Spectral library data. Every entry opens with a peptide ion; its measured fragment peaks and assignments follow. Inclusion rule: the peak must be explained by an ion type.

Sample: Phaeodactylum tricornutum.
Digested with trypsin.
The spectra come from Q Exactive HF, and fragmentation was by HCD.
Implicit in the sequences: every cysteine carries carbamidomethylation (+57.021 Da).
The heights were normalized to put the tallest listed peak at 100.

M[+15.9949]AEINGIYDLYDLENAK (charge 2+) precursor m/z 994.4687
129.102 : 10 "y1-H2O"; 130.086 : 6 "y1-NH3"; 136.076 : 29 "Imm-Y"; 147.112 : 10 "y1"; 155.082 : 33 "b2-CH4SO"; 191.085 : 32 "a2"
201.124 : 6 "y2-NH3"; 218.150 : 7 "y2"; 219.080 : 100 "b2"; 228.134 : 7 "int. IN"; 284.124 : 28 "b3-CH4SO"; 285.156 : 7 "int. ING"
332.194 : 34 "y3"; 348.122 : 95 "b3"; 392.181 : 7 "int. IYD"; 574.317 : 31 "y5"; 615.248 : 6 "b6-NH3"; 689.346 : 23 "y6"
852.402 : 9 "y7"; 965.498 : 7 "y8"; 1080.514 : 8 "y9"; 1243.579 : 19 "y10"; 1244.592 : 20 "y10 13C"
Certainty: 99%